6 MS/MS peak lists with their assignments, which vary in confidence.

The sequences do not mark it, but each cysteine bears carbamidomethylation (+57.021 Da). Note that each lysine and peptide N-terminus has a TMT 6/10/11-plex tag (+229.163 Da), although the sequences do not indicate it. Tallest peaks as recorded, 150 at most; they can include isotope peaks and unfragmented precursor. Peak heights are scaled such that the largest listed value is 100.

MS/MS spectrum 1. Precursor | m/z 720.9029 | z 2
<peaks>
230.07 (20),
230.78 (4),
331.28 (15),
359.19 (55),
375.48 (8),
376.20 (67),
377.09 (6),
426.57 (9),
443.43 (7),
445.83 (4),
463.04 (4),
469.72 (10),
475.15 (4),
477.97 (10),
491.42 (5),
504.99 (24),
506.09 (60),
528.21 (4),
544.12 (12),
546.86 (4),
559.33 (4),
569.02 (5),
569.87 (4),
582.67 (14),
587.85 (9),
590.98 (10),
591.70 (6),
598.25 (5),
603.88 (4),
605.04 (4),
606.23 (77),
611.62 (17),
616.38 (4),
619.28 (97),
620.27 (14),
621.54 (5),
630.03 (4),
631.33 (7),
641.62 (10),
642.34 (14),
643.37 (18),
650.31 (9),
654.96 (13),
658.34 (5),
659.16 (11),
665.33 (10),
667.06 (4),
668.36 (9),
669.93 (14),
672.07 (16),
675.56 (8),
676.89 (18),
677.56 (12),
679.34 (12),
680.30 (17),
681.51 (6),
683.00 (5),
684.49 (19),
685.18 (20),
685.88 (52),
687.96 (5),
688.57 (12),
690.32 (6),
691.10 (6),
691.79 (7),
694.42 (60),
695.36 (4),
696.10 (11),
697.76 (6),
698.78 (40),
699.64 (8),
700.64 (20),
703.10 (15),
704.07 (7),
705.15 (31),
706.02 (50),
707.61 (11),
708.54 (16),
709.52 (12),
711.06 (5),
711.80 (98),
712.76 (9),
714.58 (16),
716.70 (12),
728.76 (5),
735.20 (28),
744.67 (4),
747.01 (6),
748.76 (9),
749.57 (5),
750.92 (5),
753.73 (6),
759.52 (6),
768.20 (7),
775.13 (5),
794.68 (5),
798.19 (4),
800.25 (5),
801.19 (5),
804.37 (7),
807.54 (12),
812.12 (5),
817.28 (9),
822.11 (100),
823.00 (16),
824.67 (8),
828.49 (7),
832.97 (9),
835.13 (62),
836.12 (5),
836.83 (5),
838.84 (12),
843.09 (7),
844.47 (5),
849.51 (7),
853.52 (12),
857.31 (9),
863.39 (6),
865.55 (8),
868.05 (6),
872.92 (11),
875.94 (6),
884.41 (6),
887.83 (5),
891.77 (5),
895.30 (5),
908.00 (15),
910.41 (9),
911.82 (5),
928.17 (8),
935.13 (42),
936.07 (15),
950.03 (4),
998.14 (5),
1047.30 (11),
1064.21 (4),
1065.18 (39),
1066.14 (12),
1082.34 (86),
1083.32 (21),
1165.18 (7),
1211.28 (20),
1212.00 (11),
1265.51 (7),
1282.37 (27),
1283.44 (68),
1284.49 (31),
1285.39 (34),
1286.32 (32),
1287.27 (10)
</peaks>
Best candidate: Q[Deamidated]FLSETEK, very strong
Calculated monoisotopic mass: 1439.7914 Da; Protein: Ubiquitin carboxyl-terminal hydrolase isozyme L1 (Uchl1, Q9R0P9)
Assignments:
376.20: y1 +K
504.99: y2 +E
606.23: y3 +T
735.20: y4 +E
822.11: y5 +S
935.13: y6 +L
1082.34: y7 +F
506.09: b2 +Q[Deamidated]F
619.28: b3 +L
706.02: b4 +S
835.13: b5 +E
1065.18: b7 +TE
817.28: b5-18
1047.30: b7-18
477.97: a2
359.19: b1 or y4-18^2+
711.80: p-18^2+
377.09: y1 13C
620.27: b3 13C
823.00: y5 13C
836.12: b5 13C
936.07: y6 13C
1066.14: b7 13C
1083.32: y7 13C

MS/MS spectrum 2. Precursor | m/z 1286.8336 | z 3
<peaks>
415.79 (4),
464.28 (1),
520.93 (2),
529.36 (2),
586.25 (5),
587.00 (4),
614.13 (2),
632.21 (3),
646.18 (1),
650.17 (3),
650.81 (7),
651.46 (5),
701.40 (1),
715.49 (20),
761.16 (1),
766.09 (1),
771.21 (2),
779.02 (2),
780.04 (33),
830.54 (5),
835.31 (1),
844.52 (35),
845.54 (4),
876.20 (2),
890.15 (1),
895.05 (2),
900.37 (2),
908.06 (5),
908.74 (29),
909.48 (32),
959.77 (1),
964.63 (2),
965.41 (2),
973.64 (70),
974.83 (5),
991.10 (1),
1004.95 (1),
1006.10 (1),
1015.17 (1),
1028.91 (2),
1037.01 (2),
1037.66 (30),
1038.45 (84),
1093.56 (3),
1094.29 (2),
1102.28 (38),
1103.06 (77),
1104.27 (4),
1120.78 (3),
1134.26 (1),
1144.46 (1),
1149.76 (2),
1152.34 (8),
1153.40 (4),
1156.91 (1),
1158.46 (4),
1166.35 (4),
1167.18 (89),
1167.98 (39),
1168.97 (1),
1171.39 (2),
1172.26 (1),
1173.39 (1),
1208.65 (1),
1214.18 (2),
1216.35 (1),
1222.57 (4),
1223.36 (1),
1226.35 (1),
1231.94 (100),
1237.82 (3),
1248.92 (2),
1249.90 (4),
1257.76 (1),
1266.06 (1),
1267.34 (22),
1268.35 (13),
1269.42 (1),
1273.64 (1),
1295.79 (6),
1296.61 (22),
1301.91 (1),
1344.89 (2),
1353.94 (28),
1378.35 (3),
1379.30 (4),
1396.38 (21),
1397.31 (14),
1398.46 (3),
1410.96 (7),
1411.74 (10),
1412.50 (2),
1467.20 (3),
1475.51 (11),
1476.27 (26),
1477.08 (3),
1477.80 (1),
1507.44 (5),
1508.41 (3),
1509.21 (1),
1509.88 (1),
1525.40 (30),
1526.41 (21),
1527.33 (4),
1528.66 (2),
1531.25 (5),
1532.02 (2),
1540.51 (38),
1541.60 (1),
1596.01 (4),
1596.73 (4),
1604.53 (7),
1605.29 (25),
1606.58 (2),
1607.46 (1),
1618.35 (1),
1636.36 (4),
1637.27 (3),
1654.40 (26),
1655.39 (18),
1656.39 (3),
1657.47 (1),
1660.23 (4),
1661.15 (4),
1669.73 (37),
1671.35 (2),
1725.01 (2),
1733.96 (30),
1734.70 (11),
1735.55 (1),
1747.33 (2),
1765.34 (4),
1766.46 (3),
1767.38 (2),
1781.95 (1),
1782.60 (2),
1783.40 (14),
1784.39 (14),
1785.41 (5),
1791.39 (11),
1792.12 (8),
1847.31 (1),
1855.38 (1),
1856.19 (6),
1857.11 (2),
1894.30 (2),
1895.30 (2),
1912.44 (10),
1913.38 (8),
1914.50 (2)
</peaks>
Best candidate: unassigned

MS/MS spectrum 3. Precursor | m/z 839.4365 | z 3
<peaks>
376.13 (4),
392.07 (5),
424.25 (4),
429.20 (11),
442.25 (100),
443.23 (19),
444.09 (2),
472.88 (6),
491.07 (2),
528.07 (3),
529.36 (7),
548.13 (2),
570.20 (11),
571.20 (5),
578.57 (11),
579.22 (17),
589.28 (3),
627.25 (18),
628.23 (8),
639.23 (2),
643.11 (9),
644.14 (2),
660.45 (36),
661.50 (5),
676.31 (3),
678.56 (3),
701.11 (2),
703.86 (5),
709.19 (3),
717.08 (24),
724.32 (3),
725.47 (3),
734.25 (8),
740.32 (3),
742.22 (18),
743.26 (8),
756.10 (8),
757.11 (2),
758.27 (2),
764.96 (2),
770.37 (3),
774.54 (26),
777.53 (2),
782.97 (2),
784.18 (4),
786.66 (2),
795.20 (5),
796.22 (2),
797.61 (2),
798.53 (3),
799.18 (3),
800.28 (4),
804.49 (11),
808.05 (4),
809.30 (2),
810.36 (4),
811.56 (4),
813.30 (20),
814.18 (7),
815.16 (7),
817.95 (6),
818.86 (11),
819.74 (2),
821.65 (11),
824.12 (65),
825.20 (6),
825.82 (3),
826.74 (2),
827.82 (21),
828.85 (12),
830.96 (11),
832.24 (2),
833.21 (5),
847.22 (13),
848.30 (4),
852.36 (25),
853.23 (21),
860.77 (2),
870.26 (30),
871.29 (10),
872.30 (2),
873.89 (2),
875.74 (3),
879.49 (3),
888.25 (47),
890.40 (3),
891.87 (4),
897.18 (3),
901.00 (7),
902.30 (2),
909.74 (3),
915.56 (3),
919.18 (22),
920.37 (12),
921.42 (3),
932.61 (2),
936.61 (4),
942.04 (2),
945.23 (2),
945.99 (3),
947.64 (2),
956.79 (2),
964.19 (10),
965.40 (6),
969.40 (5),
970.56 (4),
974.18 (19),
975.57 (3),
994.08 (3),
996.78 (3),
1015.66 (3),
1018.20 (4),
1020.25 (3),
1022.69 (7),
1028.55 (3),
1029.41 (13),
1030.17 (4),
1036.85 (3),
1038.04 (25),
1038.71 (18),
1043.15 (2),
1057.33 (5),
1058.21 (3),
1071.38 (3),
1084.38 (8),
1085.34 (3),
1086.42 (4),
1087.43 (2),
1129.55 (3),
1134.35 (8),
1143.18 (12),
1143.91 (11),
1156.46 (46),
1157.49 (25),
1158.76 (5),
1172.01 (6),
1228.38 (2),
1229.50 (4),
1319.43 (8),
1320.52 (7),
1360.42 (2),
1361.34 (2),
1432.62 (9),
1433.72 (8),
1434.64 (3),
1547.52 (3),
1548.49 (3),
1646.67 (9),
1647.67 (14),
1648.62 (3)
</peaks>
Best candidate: ANSSSGNPLVYLDVGADGQPLGR, very strong
Calculated monoisotopic mass: 2515.2870 Da
Assignments:
442.25: y4
570.20: y5 +Q
627.25: y6 +G
742.22: y7 +D
813.30: y8 +A
870.26: y9 +G
969.40: y10 +V
1084.38: y11 +D
589.28: b4
847.22: b7 +SGN
1057.33: b9 +PL
1156.46: b10 +V
660.45: b11^2+ +Y
1432.62: b12 +L
717.08: b12^2+
774.54: b13^2+ +D
1646.67: b14 +V
824.12: b14^2+
888.25: b16^2+ +GA
974.18: b18^2+ +DG
1038.04: b19^2+ +Q
1143.18: b21^2+ +PL
852.36: b15^2+ or y9-18
443.23: y4 13C
628.23: y6 13C
743.26: y7 13C
814.18: y8 13C
848.30: b7 13C
871.29: y9 13C
1058.21: b9 13C
1085.34: y11 13C
1157.49: b10 13C
1433.72: b12 13C

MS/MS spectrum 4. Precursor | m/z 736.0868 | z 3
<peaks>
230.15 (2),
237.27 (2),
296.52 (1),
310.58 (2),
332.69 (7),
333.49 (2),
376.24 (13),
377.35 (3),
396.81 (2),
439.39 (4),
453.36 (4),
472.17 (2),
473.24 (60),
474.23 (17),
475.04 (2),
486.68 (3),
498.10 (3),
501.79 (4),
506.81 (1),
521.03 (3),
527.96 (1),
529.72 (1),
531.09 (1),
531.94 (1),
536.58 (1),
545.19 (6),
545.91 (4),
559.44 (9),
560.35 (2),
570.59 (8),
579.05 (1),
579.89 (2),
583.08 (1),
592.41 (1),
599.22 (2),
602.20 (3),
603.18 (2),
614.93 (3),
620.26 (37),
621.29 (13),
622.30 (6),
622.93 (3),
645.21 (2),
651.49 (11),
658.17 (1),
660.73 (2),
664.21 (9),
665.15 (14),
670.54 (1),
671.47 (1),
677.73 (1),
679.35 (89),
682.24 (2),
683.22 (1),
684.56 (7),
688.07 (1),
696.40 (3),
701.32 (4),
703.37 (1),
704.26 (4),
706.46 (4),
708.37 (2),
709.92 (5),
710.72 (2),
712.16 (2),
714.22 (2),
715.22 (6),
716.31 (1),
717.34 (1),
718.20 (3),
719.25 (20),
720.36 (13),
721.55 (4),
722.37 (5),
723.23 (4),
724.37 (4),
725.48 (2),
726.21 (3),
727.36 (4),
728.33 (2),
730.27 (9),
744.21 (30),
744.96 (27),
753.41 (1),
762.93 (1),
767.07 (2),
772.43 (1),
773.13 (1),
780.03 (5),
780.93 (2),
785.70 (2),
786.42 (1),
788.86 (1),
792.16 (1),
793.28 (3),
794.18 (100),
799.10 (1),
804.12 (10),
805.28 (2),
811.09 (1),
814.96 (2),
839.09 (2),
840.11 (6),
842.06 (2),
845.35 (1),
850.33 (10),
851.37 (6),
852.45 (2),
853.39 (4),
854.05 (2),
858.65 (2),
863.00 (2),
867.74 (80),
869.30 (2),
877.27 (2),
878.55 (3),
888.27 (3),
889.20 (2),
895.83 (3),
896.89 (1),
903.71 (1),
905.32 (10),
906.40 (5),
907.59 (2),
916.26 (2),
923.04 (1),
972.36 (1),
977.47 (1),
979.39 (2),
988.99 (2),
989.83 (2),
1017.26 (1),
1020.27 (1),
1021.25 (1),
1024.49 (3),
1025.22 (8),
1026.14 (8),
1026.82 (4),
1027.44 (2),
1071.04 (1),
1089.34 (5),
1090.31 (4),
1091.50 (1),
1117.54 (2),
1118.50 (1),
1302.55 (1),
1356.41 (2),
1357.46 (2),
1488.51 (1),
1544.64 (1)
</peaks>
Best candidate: YRDQIPSPGLMVFPK, very strong
Calculated monoisotopic mass: 2205.2386 Da; Protein: Sodium/potassium-transporting ATPase subunit beta-3 (Atp1b3, P97370)
Assignments:
376.24: y1 +K
473.24: y2 +P
620.26: y3 +F
719.25: y4 +V
850.33: y5 +M
1117.54: y8 +PGL
559.44: y8^2+
651.49: y10^2+ +PS
664.21: b3 +YRD
332.69: b3^2+
905.32: b5 +QI
1089.34: b7 +PS
545.19: b7^2+
679.35: b10^2+ +PGL
744.21: b11^2+ +M
794.18: b12^2+ +V
867.74: b13^2+ +F
602.20: y3-18
701.32: y4-18
730.27: p-18^3+
377.35: y1 13C
474.23: y2 13C
621.29: y3 13C
851.37: y5 13C
906.40: b5 13C
1090.31: b7 13C
1118.50: y8 13C

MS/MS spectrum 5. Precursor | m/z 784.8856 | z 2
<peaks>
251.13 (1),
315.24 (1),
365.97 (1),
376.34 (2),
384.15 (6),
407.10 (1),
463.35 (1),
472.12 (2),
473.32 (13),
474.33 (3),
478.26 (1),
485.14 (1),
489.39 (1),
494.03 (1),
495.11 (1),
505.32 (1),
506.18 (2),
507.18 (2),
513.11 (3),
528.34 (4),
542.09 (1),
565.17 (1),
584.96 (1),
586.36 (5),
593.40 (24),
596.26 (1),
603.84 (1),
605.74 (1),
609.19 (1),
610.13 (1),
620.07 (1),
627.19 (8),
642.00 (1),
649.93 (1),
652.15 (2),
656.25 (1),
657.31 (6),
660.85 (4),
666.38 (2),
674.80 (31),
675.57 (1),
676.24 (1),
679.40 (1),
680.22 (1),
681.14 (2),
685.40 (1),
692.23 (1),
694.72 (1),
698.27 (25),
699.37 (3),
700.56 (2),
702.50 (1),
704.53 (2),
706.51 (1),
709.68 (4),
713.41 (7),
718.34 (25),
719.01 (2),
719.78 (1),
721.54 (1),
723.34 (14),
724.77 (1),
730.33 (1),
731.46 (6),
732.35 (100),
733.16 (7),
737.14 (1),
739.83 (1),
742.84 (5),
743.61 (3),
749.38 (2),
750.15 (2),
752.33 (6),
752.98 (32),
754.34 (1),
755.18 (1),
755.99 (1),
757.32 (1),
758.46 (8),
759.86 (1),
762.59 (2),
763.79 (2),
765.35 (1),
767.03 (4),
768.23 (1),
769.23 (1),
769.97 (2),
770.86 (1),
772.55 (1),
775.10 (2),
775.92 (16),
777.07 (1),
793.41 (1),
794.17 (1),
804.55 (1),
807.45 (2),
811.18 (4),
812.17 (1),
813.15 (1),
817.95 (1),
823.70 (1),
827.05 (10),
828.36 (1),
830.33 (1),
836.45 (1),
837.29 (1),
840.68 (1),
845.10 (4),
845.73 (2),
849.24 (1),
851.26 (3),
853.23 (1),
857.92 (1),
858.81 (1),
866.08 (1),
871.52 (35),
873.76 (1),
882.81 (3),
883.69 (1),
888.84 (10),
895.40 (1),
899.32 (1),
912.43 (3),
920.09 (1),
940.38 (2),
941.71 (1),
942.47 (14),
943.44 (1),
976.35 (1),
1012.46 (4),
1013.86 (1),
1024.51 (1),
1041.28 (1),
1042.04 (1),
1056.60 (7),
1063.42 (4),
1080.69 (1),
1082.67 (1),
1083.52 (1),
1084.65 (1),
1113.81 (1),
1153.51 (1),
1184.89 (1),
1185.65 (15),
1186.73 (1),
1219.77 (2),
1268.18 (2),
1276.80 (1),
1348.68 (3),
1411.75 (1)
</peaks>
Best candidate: AGGIETIANEYSD, very strong
Calculated monoisotopic mass: 1567.7569 Da; Protein: Heat shock 70 kDa protein 4 (Hspa4, Q61316)
Assignments:
384.15: y3 +YSD
513.11: y4 +E
627.19: y5 +N
698.27: y6 +A
912.43: y8 +TI
528.34: b4
657.31: b5 +E
758.46: b6 +T
871.52: b7 +I
942.47: b8 +A
1056.60: b9 +N
1185.65: b10 +E
1348.68: b11 +Y
775.92: p-18^2+
699.37: y6 13C
943.44: b8 13C
1186.73: b10 13C

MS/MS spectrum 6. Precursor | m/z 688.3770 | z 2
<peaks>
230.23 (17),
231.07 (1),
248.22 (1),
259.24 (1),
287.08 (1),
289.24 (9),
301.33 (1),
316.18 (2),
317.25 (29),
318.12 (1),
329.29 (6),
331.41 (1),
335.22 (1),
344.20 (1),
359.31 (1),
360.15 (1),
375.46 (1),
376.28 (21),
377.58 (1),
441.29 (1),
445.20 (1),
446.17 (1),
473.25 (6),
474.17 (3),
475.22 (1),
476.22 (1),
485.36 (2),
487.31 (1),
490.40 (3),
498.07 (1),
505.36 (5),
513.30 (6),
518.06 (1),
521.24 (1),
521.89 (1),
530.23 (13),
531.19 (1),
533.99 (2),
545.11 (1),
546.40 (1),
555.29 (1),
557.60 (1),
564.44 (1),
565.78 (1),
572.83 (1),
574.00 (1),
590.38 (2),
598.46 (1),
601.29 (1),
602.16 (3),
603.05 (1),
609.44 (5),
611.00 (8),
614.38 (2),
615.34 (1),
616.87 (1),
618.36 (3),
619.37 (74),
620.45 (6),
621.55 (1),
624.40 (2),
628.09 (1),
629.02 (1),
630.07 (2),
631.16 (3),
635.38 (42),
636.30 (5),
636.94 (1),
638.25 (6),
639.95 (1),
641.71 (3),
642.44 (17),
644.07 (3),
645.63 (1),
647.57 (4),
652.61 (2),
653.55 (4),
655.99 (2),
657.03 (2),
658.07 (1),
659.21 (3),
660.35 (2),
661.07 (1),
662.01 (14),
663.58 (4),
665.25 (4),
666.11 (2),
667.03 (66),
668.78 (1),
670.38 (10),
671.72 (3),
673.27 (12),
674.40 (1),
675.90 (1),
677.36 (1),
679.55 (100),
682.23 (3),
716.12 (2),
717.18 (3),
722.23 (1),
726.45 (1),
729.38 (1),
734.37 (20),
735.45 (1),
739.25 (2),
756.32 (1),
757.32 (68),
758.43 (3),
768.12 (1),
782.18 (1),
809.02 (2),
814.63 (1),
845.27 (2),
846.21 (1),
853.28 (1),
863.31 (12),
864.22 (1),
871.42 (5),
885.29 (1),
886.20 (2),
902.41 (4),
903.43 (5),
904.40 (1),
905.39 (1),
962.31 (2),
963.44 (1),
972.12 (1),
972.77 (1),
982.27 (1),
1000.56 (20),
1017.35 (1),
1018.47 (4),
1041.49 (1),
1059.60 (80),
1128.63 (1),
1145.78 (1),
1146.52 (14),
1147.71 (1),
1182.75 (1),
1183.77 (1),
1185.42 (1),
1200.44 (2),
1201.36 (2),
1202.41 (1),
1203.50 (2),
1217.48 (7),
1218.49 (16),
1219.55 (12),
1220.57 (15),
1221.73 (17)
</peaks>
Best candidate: SPVEDNEK, very strong
Calculated monoisotopic mass: 1374.7397 Da; Protein: 26S proteasome non-ATPase regulatory subunit 4 (Psmd4, O35226)
Assignments:
376.28: y1 +K
505.36: y2 +E
619.37: y3 +N
734.37: y4 +D
863.31: y5 +E
1059.60: y7 +PV
530.23: y7^2+
317.25: b1 +S
513.30: b3 +PV
642.44: b4 +E
757.32: b5 +D
871.42: b6 +N
1000.56: b7 +E
289.24: a1
485.36: a3
679.55: p-18^2+
620.45: y3 13C
735.45: y4 13C
758.43: b5 13C
864.22: y5 13C

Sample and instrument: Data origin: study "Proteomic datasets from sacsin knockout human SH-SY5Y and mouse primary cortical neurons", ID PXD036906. The sample under study is from Mus musculus. Proteolytic enzyme: trypsin. Fragmentation | CID. MS2 resolution: low (0.5 m/z tolerance).